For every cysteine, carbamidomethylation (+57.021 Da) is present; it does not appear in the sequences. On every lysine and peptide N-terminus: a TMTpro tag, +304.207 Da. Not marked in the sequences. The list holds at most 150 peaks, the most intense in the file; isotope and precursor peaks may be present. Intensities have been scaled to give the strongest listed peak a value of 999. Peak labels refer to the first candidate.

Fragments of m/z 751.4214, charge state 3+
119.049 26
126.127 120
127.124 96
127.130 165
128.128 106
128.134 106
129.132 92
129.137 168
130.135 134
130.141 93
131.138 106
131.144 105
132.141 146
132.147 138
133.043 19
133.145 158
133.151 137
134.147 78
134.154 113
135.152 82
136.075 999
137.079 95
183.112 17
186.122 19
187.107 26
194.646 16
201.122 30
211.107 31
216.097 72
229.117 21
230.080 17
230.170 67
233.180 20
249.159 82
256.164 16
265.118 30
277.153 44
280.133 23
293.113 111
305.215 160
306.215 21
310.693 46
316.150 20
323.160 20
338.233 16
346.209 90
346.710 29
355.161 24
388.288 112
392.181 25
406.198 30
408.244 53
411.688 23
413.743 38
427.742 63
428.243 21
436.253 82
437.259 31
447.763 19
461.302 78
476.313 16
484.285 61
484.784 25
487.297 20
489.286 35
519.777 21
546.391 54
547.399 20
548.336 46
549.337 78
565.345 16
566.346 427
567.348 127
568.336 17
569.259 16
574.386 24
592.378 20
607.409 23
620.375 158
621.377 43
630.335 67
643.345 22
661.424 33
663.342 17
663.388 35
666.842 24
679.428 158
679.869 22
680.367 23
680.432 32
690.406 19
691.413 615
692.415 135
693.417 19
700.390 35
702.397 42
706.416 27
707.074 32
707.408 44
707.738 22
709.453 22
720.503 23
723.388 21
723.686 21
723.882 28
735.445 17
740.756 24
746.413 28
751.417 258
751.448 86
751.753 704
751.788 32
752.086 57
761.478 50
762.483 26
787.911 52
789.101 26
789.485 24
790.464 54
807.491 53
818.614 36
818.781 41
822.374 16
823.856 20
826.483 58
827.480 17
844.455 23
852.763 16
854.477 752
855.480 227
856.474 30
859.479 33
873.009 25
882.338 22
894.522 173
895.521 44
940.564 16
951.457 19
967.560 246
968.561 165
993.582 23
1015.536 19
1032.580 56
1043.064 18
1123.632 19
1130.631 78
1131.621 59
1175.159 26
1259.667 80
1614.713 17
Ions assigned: 126.127 is tag reporter | 127.124 is tag reporter | 127.130 is tag reporter | 128.128 is tag reporter | 128.134 is tag reporter | 129.132 is tag reporter | 129.137 is tag reporter | 130.135 is tag reporter | 130.141 is tag reporter | 131.138 is tag reporter | 131.144 is tag reporter | 132.141 is tag reporter | 132.147 is tag reporter | 133.145 is tag reporter | 133.151 is tag reporter | 134.147 is tag reporter | 134.154 is tag reporter | 135.152 is tag reporter | 136.075 is imm(Y) | 137.079 is imm(Y) M+1 | 187.107 is internal VS | 201.122 is internal EV-CO | 211.107 is internal EV-H2O | 216.097 is internal SQ | 229.117 is internal EV | 249.159 is internal YL-CO | 256.164 is internal LAA | 265.118 is internal YE-CO | 277.153 is internal YL | 293.113 is internal YE | 305.215 is cleaved tag | 306.215 is cleaved tag M+1 | 316.150 is internal EVS | 392.181 is internal YEV | 406.198 is internal LYE | 436.253 is b_1 | 437.259 is b_1 M+1 | 447.763 is y_5²⁺ | 546.391 is internal LK | 547.399 is internal LK M+1 | 548.336 is y_2-H2O | 549.337 is b_2 | 566.346 is y_2 | 567.348 is y_2 M+1 | 569.259 is internal YLYE | 592.378 is a_3 | 620.375 is b_3 | 621.377 is b_3 M+1 | 643.345 is y_8²⁺ | 661.424 is y_3-H2O | 679.428 is y_3 | 680.432 is y_3 M+1 | 691.413 is b_4 | 692.415 is b_4 M+1 | 693.417 is b_4 M+2 | 751.417 is parent³⁺ | 761.478 is internal SQLK | 762.483 is internal SQLK M+1 | 789.485 is y_4-H2O | 790.464 is y_4-NH3 | 807.491 is y_4 | 826.483 is a_5 | 827.480 is a_5 M+1 | 854.477 is b_5 | 855.480 is b_5 M+1 | 894.522 is y_5 | 895.521 is y_5 M+1 | 967.560 is b_6 | 968.561 is b_6 M+1 | 993.582 is y_6 | 1130.631 is b_7 | 1259.667 is b_8
Hits:
- MLAAYLYEVSQLKD (confidence 99%)
Mods: only the fixed ones
Formula: C91[13C]14H168N18[15N]4O29S
Calculated monoisotopic mass: 2251.2419 Da
Error: +0.2 ppm
Explained intensity: 73%
Bonds covered: 12 of 13
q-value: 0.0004
Species: Homo sapiens
Observed mass: 2251.242 Da
Order not fixed by the main ion series: K13-D14

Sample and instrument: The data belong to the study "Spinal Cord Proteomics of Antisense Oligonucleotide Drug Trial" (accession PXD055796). The sample was prepared from Homo sapiens. Sample details: run type: fraction series; material: spinal cord tissue; extract: high-pH reversed-phase peptide fraction; fraction: 28. Proteins were digested with trypsin. MS/MS on Orbitrap Astral, fragmentation by HCD.